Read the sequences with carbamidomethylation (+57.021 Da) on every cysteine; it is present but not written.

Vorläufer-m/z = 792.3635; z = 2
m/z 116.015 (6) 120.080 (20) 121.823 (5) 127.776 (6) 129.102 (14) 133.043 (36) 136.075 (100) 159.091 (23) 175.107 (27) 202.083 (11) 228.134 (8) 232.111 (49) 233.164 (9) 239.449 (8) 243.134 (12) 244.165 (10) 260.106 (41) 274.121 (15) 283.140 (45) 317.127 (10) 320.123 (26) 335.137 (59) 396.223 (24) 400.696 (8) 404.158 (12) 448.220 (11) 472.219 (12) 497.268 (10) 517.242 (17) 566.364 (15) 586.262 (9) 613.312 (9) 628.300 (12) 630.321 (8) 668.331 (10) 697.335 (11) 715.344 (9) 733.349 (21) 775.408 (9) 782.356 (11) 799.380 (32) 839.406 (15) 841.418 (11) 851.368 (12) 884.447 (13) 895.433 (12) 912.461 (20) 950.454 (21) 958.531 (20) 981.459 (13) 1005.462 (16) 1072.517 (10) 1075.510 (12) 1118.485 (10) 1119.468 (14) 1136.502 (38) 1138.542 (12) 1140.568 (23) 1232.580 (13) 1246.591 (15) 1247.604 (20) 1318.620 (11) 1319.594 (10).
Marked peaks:
- 175.107: y2 +VG
- 335.137: y3 +C
- 448.220: y4 +I
- 851.368: y8
- 1246.591: y12
- 733.349: b7
- 1005.462: b10 +TGN
- 1136.502: b11 +M
- 317.127: y3-H2O
- 320.123: b3-H2O
- 715.344: b7-H2O
- 1118.485: b11-H2O
- 1119.468: b11-NH3
- 283.140: int. PGQ
- 396.223: int. PGQI
- 404.158: int. TGNM
- 497.268: int. PGQIT
- 133.043: immonium C(cam)
- 136.075: immonium Y
- 1247.604: y12 iso1
Call: SSYPGQITGNMICVG (90%)
Mods: only the fixed ones
Molecular formula: C66H106N18O23S2
Bond coverage: 6 of 14
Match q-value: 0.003
From protein: Trypsin (P00761)
Location: 158-172
Organism: Sus scrofa
Measured neutral mass: 1582.712 Da
Specificity: one end was not made by the enzyme

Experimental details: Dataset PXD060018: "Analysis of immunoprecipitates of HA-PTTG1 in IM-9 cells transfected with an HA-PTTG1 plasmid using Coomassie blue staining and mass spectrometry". Sample source (organism): Homo sapiens. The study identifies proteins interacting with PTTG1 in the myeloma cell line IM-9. Recorded for this sample: strain: IM-9; material: cells; genotype: overexpression of HA-PTTG1; treatment: anti-HA immunoprecipitation (bait HA-PTTG1); extract: anti-HA agarose immunoprecipitate, SDS-PAGE gel bands. Proteolytic enzyme: trypsin. How were the spectra acquired? On LTQ Orbitrap, using HCD.